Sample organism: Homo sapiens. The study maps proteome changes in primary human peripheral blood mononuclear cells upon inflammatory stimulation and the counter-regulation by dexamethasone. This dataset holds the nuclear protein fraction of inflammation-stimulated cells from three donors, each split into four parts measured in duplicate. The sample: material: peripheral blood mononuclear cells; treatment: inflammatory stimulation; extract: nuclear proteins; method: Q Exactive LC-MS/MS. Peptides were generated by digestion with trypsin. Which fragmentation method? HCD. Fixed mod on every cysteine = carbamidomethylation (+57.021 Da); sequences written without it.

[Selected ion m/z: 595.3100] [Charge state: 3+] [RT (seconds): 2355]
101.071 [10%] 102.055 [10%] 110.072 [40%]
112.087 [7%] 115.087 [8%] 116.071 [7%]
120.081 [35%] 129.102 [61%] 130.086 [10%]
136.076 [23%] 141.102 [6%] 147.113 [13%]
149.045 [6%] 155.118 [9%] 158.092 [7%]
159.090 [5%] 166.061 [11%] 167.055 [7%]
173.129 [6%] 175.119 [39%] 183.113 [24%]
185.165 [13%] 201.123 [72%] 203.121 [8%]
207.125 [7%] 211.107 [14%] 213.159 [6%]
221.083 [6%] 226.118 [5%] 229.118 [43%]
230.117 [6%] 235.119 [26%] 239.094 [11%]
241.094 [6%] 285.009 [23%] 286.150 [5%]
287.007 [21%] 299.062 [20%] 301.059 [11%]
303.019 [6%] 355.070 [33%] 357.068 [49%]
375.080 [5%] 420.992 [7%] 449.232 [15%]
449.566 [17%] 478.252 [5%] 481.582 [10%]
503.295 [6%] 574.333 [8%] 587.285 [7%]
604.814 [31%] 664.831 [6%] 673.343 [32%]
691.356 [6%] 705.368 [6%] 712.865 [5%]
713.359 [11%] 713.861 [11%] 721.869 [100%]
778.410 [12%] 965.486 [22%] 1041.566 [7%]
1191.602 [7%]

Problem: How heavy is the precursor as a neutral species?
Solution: 1782.908 Da, where the mass equals 3 times (m/z − 1.00728).

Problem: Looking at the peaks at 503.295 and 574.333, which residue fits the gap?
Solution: It works out to 71.038, which fits alanine (A) (residue mass 71.037).

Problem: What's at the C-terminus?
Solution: R, that is, arginine.

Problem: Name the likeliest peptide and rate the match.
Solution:
#1 EVIPHSRPYMASLQR (fairly confident)

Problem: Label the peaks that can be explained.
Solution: 175.119 (y1 +R) | 503.295 (y4 +SLQ) | 574.333 (y5 +A) | 705.368 (y6 +M) | 965.486 (y8 +PY) | 604.814 (y10++ +SR) | 673.343 (y11++ +H) | 721.869 (y12++ +P) | 481.582 (y12+++) | 778.410 (y13++ +I) | 229.118 (b2 +EV) | 158.092 (y1-NH3) | 286.150 (y2-NH3) | 1191.602 (y10-NH3) | 664.831 (y11-NH3++) | 712.865 (y12-H2O++) | 713.359 (y12-NH3++) | 211.107 (b2-H2O) | 102.055 (a1) | 201.123 (a2) | 185.165 (internal VI-CO) | 207.125 (internal PH-CO) | 213.159 (internal VI) | 235.119 (internal PH) | 478.252 (internal PHSR) | 101.071 (immonium Q) | 110.072 (immonium H) | 112.087 (immonium R-NH3) | 136.076 (immonium Y) | 713.861 (y12-NH3++ M+1)